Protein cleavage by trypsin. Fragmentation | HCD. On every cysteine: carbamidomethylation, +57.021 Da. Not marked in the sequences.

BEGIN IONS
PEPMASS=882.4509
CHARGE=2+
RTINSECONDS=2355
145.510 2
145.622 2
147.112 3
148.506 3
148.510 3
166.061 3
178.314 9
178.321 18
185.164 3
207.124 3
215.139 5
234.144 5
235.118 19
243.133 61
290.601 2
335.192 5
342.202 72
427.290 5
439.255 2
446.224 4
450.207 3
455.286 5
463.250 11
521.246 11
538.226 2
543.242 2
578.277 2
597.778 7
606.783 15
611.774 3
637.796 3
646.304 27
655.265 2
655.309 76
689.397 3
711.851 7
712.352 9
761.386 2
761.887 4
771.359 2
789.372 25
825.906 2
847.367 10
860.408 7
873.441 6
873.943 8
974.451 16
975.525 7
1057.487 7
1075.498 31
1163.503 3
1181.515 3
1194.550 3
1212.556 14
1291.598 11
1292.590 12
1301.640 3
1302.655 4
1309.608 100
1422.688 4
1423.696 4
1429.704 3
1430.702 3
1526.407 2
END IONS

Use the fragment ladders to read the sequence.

Neutral precursor mass: 1762.887 Da, from m/z 882.4509 at charge 2+.

y ladder from the C-terminus, baseline water + proton = 19.018:
y1 147.112: +128.094 = K
y2 234.144: +87.032 = S
y3 335.192: +101.048 = T
y4 463.250: +128.058 = Q
y5 578.277: +115.027 = D
y7 789.372: +211.095 = a gap consistent with N + P
y8 860.408: +71.036 = A
y9 974.451: +114.043 = N
y10 1075.498: +101.047 = T
y11 1212.556: +137.058 = H
y12 1309.608: +97.052 = P
y13 1422.688: +113.080 = L/I
From the last y ion up to MH+: 341.21 = a stretch of undetermined residues

b series (read from the N-terminus; start 1.007, a proton):
b2 243.133: +242.126 = a gap consistent with E + L/I, or K + N
b3 342.202: +99.069 = V
b4 455.286: +113.084 = L/I
b6 689.397: +234.111 = a gap consistent with A + Y, or F + S, or H + P
b? 975.525: +286.128 = a stretch of undetermined residues
b? 1301.640: +326.115 = a mass that would fit Y + Y
b? 1429.704: +128.064 = Q
From the last b ion to the whole peptide (MH+ - H2O): 316.18 = a stretch of undetermined residues

Combined: [242.126 Da]VLPHTNA[211.095 Da]DQTSK. These steps give only the mass of each gap. Leu and Ile weigh the same, so both are written L.

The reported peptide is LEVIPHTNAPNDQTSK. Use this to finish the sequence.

242.126 Da is LE, whose residues add up to 242.127.
211.095 Da is PN, whose residues add up to 211.096.
Whole peptide: calculated 1762.885 Da, measured 1762.887.

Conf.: near certain, 99%
Peak identities: 147.112 is y1+ +K, 234.144 is y2+ +S, 335.192 is y3+ +T, 463.250 is y4+ +Q, 578.277 is y5+ +D, 789.372 is y7+ +PN, 860.408 is y8+ +A, 974.451 is y9+ +N, 1075.498 is y10+ +T, 1212.556 is y11+ +H, 606.783 is y11++, 1309.608 is y12+ +P, 655.309 is y12++, 1422.688 is y13+ +I, 711.851 is y13++, 761.386 is y14++ +V, 825.906 is y15++ +E, 243.133 is b2+ +LE, 342.202 is b3+ +V, 455.286 is b4+ +I, 689.397 is b6+ +PH, 975.525 is b9+ +TNA, 1301.640 is b12+ +PND, 1429.704 is b13+ +Q, 446.224 is y4-NH3+, 771.359 is y7-H2O+, 1057.487 is y10-H2O+, 1194.550 is y11-H2O+, 597.778 is y11-H2O++, 1291.598 is y12-H2O+, 1292.590 is y12-NH3+, 646.304 is y12-H2O++, 215.139 is a2+, 427.290 is a4+, 873.441 is precursor-H2O++, 873.943 is precursor-NH3++, 207.124 is PH-CO internal, 235.118 is PH internal, 439.255 is EVIP internal, 450.207 is PHTN internal, 521.246 is PHTNA internal, 712.352 is y13++ M+1, 1423.696 is y13+ M+1, 1430.702 is b13+ M+1